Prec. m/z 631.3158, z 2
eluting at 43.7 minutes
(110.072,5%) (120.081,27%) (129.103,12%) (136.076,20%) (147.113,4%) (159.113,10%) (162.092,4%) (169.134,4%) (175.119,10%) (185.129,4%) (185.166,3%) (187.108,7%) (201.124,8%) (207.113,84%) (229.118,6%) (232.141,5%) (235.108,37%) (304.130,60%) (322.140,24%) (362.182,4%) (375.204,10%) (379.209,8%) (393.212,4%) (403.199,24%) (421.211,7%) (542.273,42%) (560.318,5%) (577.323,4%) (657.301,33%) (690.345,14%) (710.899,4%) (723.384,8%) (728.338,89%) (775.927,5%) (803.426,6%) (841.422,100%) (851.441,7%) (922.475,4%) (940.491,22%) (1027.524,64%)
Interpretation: SFSVIADYFGR
Estimated confidence: almost certain, 99%
Could also be: nothing close
PTMs: none
Calculated mass: 1260.6139 Da
Error: +2.5 ppm
Explained intensity: 86%
Species: Homo sapiens
Stretches of unproven order: S1-F2
Peaks accounted for:
175.119 y1
232.141 y2
379.209 y3
542.273 y4
657.301 y5
728.338 y6
841.422 y7
940.491 y8
1027.524 y9
235.108 b2
322.140 b3
421.211 b4
362.182 y3-NH3
922.475 y8-H2O
304.130 b3-H2O
403.199 b4-H2O
207.113 a2
393.212 a4
159.113 internal SV-CO
185.129 internal IA
187.108 internal SV
120.081 immonium F
136.076 immonium Y

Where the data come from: The sample material stems from Homo sapiens. The technique used to fragment the peptides was HCD.